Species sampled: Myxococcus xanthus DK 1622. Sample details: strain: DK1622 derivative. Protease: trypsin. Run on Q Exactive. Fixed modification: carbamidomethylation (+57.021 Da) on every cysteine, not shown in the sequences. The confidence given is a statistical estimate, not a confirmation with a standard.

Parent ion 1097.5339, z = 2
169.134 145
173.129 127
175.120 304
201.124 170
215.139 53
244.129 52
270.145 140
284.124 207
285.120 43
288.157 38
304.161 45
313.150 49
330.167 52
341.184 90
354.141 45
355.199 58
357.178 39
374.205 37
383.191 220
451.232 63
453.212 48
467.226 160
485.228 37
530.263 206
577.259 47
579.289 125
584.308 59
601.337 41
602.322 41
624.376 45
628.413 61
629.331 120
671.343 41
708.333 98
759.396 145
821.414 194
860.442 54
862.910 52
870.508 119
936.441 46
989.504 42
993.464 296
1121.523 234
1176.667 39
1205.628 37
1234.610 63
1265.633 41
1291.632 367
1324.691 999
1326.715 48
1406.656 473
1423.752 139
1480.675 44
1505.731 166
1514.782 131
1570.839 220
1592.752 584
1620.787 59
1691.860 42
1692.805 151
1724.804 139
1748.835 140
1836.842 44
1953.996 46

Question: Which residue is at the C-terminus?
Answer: Arginine, i.e. R.

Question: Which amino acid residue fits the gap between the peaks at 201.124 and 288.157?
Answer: Taking the difference yields 87.033, in agreement with serine (S), residue mass 87.032.

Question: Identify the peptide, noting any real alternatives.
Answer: SLSASGVSVDGLQGDLEQFER
Assignment confidence: very high

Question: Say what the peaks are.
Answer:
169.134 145 unknown
173.129 127 a2+
175.120 304 y1+
201.124 170 b2+
215.139 53 unknown
244.129 52 int. SGV
270.145 140 b3-H2O+
284.124 207 unknown
285.120 43 unknown
288.157 38 b3+
304.161 45 y2+
313.150 49 unknown
330.167 52 unknown
341.184 90 b4-H2O+
354.141 45 unknown
355.199 58 unknown
357.178 39 unknown
374.205 37 unknown
383.191 220 unknown
451.232 63 y3+
453.212 48 unknown
467.226 160 unknown
485.228 37 unknown
530.263 206 unknown
577.259 47 unknown
579.289 125 y4+
584.308 59 b7-H2O+
601.337 41 unknown
602.322 41 b7+
624.376 45 unknown
628.413 61 unknown
629.331 120 unknown
671.343 41 b8-H2O+
708.333 98 y5+
759.396 145 unknown
821.414 194 y6+
860.442 54 unknown
862.910 52 unknown
870.508 119 unknown
936.441 46 y7+
989.504 42 unknown
993.464 296 y8+
1121.523 234 y9+
1176.667 39 unknown
1205.628 37 unknown
1234.610 63 y10+
1265.633 41 unknown
1291.632 367 y11+
1324.691 999 unknown
1326.715 48 unknown
1406.656 473 y12+
1423.752 139 unknown
1480.675 44 unknown
1505.731 166 y13+
1514.782 131 unknown
1570.839 220 unknown
1592.752 584 y14+
1620.787 59 unknown
1691.860 42 unknown
1692.805 151 unknown
1724.804 139 unknown
1748.835 140 y16+
1836.842 44 unknown
1953.996 46 unknown

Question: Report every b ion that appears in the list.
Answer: b2, b3 and b7.

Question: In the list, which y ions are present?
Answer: y1, y2, y3, y4, y5, y6, y7, y8, y9, y10, y11, y12, y13, y14 and y16.